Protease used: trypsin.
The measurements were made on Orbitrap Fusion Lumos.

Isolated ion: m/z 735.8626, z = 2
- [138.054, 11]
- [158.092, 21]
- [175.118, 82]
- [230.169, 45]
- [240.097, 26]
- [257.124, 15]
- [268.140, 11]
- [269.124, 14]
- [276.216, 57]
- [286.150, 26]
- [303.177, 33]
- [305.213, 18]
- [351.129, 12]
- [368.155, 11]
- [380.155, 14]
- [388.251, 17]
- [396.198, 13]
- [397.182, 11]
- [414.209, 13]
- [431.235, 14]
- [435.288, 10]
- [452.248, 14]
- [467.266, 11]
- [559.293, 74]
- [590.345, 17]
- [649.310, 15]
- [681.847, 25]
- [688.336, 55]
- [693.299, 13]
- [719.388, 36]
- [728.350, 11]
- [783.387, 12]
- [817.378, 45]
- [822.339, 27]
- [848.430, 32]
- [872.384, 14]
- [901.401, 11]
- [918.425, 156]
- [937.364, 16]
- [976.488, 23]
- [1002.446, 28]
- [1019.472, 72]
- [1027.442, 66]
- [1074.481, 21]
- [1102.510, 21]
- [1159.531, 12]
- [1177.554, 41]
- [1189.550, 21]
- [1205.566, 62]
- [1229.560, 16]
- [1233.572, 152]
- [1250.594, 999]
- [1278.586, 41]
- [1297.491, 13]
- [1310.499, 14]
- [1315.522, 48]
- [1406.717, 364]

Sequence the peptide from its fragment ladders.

The precursor at m/z 735.8626 with charge 2+ has a neutral mass of 1469.711 Da.

The y ladder begins at 19.018 (water plus a proton) and is read from the C-terminus:
y1 175.118: +156.100 = R
y2 303.177: +128.059 = Q
y3 431.235: +128.058 = Q
y4 559.293: +128.058 = Q
y5 688.336: +129.043 = E
y6 817.378: +129.042 = E
y7 918.425: +101.047 = T
y8 1019.472: +101.047 = T
The last y ion falls 451.25 short of MH+, which corresponds to M(+15.99) with the terminal +304.21

For the b series, read from the N-terminus and start from a proton (1.007):
b1 452.248: +451.241 = M(+15.99) with the terminal +304.21
b(n) 783.387: +331.139 = residues left unassigned

(tmtpro)-M(ox)TTEEQQQR matches; calculated mass 1469.710 Da.

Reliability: very high
Ion assignments: 158.092 is y(1)-NH3, 175.118 is y(1), 286.150 is y(2)-NH3, 303.177 is y(2), 305.213 is tag ion, 414.209 is y(3)-NH3, 431.235 is y(3), 452.248 is b(1), 559.293 is y(4), 590.345 is b(3)-CH4SO, 688.336 is y(5), 719.388 is b(4)-CH4SO, 783.387 is b(4), 817.378 is y(6), 848.430 is b(5)-CH4SO, 901.401 is y(7)-NH3, 918.425 is y(7), 976.488 is b(6)-CH4SO, 1002.446 is y(8)-NH3, 1019.472 is y(8), 1278.586 is b(8)-H2O